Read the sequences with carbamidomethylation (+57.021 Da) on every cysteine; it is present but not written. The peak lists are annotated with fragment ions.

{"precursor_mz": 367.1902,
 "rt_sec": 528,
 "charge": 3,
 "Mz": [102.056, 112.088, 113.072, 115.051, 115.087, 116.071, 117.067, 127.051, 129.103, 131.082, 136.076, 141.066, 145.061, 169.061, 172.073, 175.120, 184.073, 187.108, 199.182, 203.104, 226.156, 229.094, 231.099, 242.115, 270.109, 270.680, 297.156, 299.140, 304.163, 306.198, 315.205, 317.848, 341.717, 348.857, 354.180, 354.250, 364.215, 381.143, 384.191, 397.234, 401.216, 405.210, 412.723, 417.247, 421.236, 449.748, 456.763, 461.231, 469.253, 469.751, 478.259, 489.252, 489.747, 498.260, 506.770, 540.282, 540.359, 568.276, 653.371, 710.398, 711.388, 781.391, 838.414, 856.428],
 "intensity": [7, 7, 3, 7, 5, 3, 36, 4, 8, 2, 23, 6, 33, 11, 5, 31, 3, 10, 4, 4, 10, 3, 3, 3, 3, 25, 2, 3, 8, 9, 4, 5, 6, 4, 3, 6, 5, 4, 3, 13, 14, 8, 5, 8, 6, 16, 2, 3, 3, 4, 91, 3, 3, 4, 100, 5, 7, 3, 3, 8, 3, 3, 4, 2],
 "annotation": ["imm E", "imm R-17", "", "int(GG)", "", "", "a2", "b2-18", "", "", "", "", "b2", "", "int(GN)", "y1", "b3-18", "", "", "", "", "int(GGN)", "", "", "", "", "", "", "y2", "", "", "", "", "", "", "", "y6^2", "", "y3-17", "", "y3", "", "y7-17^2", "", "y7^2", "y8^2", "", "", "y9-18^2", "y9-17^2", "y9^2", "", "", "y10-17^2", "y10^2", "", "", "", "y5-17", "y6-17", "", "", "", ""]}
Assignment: SGGGNGLRPER (confidence 99%)
PTMs: none
Molecular formula: C43H74N18O16
Cleavages seen: 8 of 10
Precursor neutral mass: 1098.549 Da

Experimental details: Taxon: Marchantia polymorpha. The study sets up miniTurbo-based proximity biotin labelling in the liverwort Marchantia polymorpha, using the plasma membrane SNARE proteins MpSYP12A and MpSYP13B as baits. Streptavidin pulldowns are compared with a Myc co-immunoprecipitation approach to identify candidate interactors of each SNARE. The enzyme used for digestion was trypsin. Acquired on Q Exactive with HCD.